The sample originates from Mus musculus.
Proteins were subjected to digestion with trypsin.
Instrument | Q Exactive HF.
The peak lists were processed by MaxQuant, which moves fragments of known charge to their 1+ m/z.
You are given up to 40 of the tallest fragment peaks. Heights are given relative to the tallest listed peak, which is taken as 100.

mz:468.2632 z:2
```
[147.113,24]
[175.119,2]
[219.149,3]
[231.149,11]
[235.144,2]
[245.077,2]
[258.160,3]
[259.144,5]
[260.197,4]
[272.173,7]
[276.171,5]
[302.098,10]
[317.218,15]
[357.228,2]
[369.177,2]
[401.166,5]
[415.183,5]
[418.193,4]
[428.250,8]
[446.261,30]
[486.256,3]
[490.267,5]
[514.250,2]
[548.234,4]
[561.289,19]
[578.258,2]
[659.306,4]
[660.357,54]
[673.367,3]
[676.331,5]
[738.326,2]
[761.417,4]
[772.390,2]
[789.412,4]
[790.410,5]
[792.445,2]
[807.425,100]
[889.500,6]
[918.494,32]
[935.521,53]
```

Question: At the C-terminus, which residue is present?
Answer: Lysine, written K.

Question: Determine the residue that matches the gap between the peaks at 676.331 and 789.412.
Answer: It works out to 113.081, which fits leucine or isoleucine (L/I) (residue mass 113.084).

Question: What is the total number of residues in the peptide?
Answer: Residue count: 8.

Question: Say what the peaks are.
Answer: 807.43 y7; 660.36 y6; 935.52 precursor; 446.26 y4; 147.11 y1; 561.29 y5; 317.22 y3; 302.10 int. DEG; 428.25 y4-H2O; 676.33 b6; 276.17 b2; 490.27 b4; 401.17 int. VDEG; 415.18 int. DEGI; 259.14 b2-NH3; 789.41 b7; 761.42 a7; 260.20 y2; 659.31 b6-NH3; 258.16 b2-H2O; 772.39 b7-NH3; 357.23 b3-H2O; 245.08 int. DE

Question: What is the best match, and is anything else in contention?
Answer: KFVDEGIK
Confidence in the match: 0.99